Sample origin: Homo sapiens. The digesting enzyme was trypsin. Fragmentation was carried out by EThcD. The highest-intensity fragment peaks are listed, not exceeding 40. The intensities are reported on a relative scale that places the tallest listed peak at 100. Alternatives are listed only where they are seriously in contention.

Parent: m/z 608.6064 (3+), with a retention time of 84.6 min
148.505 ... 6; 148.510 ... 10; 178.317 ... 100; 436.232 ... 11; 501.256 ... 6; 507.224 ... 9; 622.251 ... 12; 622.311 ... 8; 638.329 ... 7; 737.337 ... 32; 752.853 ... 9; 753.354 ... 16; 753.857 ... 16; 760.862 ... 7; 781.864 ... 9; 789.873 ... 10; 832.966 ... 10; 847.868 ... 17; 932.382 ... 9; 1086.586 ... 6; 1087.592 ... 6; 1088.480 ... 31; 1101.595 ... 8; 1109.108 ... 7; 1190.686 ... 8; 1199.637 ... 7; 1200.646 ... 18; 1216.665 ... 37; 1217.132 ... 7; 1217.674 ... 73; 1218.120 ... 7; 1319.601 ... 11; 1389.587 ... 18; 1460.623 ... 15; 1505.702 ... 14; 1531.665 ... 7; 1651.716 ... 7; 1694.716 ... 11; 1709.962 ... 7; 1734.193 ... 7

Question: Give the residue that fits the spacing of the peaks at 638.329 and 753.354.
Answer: Taking the difference yields 115.025, in agreement with aspartate (D), residue mass 115.027.

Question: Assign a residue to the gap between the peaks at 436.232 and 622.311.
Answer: Gap 186.079: tryptophan (W), residue mass 186.079.

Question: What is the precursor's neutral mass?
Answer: Result 1822.797 Da; calc: (m/z − 1.00728) × 3.

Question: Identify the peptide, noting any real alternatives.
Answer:
* MDGSVDFYRDWAAYK (prob. 0.99)

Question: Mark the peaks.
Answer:
436.232  z4
507.224  c5
622.251  c6
622.311  z5
638.329  y5
737.337  z6
752.853  z12++
753.354  y6
760.862  y12++
847.868  c14++
932.382  c8
1088.480  c9
1319.601  z10+H
1389.587  c11
1460.623  c12
1505.702  z12+H
1531.665  c13
1694.716  c14

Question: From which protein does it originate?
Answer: Ficolin-1 (FCN1, O00602), residues 162 to 176.

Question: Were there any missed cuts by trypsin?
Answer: 1, after R9.

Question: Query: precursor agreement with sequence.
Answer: The expected m/z is 608.6068, making the error -0.6 ppm.